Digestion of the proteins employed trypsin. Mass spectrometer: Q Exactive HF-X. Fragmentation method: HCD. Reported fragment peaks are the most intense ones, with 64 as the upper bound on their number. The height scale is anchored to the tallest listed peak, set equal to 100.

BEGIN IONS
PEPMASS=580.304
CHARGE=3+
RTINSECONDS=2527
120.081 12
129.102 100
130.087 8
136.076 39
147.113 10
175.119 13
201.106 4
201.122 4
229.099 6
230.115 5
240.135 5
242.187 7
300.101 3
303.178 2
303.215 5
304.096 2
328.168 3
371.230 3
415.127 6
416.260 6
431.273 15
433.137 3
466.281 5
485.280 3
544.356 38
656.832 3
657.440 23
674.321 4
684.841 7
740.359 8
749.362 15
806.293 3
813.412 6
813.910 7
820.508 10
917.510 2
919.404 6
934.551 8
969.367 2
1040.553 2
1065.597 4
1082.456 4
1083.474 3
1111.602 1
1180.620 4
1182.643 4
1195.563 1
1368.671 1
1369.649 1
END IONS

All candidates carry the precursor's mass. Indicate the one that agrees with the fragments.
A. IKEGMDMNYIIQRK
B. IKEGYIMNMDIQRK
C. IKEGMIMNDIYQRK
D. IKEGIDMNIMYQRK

A: IKEGMDMNYIIQRK.

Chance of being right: 99%
Marked peaks: y1 = 147.113, y2 = 303.215, y3 = 431.273, y4 = 544.356, y5 = 657.440, y6 = 820.508, y7 = 934.551, y8 = 1065.597, y9 = 1180.620, y11 = 1368.671, y11²⁺ = 684.841, y12²⁺ = 749.362, y13²⁺ = 813.412, b2 = 242.187, b3 = 371.230, b6 = 674.321, b8 = 919.404, b9 = 1082.456, b10 = 1195.563, y1-H2O = 129.102, y1-NH3 = 130.087, y7-NH3 = 917.510, y12-H2O²⁺ = 740.359, int. GMD = 304.096, int. EGMD = 433.137, Imm-Y = 136.076, y13²⁺ M+1 = 813.910